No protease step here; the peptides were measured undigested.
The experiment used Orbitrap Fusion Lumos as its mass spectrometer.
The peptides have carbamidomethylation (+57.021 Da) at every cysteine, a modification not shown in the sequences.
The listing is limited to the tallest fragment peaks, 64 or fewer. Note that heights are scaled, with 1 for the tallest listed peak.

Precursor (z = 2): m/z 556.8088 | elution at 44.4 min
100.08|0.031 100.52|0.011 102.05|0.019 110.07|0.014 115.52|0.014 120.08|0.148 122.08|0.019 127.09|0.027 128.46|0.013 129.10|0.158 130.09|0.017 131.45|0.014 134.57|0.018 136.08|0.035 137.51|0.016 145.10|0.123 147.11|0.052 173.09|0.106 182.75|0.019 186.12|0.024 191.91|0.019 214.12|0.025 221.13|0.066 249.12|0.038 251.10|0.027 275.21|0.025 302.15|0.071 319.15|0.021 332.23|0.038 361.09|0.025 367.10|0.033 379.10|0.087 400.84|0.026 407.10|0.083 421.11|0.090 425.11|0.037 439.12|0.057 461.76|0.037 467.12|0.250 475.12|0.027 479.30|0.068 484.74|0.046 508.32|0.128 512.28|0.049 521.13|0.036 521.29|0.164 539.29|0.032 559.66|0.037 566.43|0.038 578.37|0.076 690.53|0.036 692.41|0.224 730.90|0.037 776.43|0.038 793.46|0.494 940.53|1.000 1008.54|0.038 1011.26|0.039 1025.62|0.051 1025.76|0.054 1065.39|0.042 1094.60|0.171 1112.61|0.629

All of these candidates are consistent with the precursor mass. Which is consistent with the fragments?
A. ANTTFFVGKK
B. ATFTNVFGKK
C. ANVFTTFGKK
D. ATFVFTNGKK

Option B: ATFTNVFGKK.

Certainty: 0.99
Matched peaks: F immonium 120.08, y1-H2O 129.10, y1-NH3 130.09, a2 145.10, y1 147.11, b2 173.09, int(GK) 186.12, int(NV) 214.12, int(TF-CO) 221.13, int(TF) 249.12, y2 275.21, b3-H2O 302.15, y3 332.23, y8-H2O++ 461.76, y4 479.30, y9-H2O++ 512.28, y9++ 521.29, y6 692.41, y7-NH3 776.43, y7 793.46, y8 940.53, precursor 1112.61